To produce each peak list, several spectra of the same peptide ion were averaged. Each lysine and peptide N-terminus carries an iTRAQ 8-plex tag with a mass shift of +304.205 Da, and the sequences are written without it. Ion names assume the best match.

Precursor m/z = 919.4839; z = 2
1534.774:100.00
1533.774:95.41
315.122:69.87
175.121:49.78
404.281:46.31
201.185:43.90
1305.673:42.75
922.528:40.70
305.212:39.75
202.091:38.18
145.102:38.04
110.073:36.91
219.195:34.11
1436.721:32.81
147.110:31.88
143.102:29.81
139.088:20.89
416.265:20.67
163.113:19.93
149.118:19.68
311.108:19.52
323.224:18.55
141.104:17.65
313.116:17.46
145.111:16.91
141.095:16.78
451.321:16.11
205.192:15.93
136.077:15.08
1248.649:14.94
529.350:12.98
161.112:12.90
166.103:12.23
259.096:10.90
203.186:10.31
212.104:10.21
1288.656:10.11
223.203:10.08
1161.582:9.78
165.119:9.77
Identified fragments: 175.121 y1; 416.265 y4; 529.350 y5; 922.528 y8; 1248.649 y11; 1305.673 y12; 1436.721 y13; 1288.656 y12-NH3; 136.077 immonium Y; 305.212 tag ion
Leading candidate: PMGPNDYMVIGLAR
Reliability: confident
PTMs: only the fixed ones
Theoretical neutral mass: 1836.9533 Da
Explained intensity: 25%
Backbone bonds with an ion: 7 of 13
Protein match: PTS system mannose-specific EIIAB component (manX, P69797)
Position in protein: 155-168
Order not shown by the fragments: P4-D6, Y7-V9, G11-A13

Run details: This one is from Escherichia coli. Fragment ions were generated by HCD.